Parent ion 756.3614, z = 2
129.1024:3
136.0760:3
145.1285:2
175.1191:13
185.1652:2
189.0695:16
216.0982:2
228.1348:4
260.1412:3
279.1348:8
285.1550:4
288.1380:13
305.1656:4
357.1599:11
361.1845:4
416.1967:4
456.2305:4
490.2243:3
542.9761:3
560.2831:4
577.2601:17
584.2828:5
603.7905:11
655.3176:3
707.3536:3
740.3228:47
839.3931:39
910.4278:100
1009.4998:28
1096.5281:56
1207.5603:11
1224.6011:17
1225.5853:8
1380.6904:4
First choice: MGVQSVAVYSEADR
Assignment confidence: very strong
Competing matches: n/a
Molecular formula: C63H102N18O23S
Theoretical neutral mass: 1510.7086 Da
Error: -0.2 ppm
Species: Mus musculus
Observed mass: 1510.708 Da
Order not shown by the fragments: A12-D13
Fragment matches:
  136.0760 immonium Y
  175.1191 y1
  189.0695 b2
  216.0982 int QS
  228.1348 int VQ
  260.1412 a3
  285.1550 int GVQ
  288.1380 b3
  361.1845 y3
  416.1967 b4
  490.2243 y4
  577.2601 y5
  584.2828 b6-H2O
  603.7905 y11-H2O++
  655.3176 b7-H2O
  740.3228 y6
  839.3931 y7
  910.4278 y8
  1009.4998 y9
  1096.5281 y10
  1207.5603 y11-NH3
  1224.6011 y11
  1380.6904 y13

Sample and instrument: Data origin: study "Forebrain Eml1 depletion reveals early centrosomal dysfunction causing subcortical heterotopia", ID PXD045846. Source species: Mus musculus. The proteins were cleaved with trypsin. Run on Q Exactive, fragmented with HCD.